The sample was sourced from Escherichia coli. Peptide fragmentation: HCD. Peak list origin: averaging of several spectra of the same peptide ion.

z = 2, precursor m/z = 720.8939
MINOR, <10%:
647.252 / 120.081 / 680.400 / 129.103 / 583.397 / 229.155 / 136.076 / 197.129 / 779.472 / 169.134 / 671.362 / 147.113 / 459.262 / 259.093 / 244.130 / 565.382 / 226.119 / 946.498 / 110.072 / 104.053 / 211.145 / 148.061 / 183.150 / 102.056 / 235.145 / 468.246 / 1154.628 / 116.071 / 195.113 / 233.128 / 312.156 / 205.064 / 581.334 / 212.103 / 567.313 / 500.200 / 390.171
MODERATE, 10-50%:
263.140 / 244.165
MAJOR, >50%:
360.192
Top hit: VPNALGKDDEVRK, strong
Molecular formula: C61H105N19O21; Calculated mass: 1439.7732 Da; Cleavages seen: 4 of 12; Protein match: Formate acetyltransferase 1 (pflB, P09373); Location: 671-683; Protein's organism: Escherichia coli; Stretches of unproven order: N3-L5, G6-R12
Fragment assignments:
mz,ion
102.056,E immonium
129.103,y1-H2O
147.113,y1
169.134,a2
197.129,b2
671.362,y12++
946.498,y8